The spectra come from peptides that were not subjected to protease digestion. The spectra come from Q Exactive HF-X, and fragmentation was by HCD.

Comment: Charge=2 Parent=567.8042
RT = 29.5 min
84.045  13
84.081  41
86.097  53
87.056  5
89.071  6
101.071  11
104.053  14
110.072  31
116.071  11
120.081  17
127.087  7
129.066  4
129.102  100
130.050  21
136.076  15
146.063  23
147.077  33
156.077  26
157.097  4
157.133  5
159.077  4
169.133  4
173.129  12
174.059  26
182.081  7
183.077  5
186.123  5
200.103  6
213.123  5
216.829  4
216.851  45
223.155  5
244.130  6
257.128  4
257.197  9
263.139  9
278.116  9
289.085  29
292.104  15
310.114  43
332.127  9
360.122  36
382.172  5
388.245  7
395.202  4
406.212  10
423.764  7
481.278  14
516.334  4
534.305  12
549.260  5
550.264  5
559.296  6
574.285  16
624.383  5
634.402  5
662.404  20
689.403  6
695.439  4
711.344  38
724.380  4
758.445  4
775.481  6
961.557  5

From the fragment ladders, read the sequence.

Precursor m/z 567.8042 at 2+ works out to 1133.594 Da neutral mass.

y ions, from the C-terminus, starting at water plus a proton (19.018):
y1 147.077: +128.059 = Q
y2 278.116: +131.039 = M
y3 406.212: +128.096 = K
y4 534.305: +128.093 = K
y5 662.404: +128.099 = K
y6 775.481: +113.077 = L/I
y 961.557: +186.076 = a gap that fits W, or A + D, or E + G (order open)
From the last y ion to the intact peptide (MH+): 173.04 = M with the terminal +42.01

From the N-terminus, the b series, with one proton (1.007) as its origin:
b1 174.059: +173.052 = M with the terminal +42.01
b2 289.085: +115.026 = D
b3 360.122: +71.037 = A

Match = [Acetyl]-MDAIKKKMQ, mass (calc.) = 1133.594 Da. The mass differences alone cannot distinguish L from I.

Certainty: 0.99
Annotated peaks: 147.077 [y1] | 278.116 [y2] | 406.212 [y3] | 534.305 [y4] | 662.404 [y5] | 775.481 [y6] | 388.245 [y6(2+)] | 423.764 [y7(2+)] | 961.557 [y8] | 481.278 [y8(2+)] | 174.059 [b1] | 289.085 [b2] | 360.122 [b3] | 129.066 [y1-18] | 130.050 [y1-17] | 146.063 [a1] | 332.127 [a3] | 559.296 [parent-17(2+)] | 516.334 [int(KKKM)] | 84.045 [Imm-Q-17] | 84.081 [Imm-K-17] | 86.097 [Imm-L/I] | 101.071 [Imm-Q] | 104.053 [Imm-M]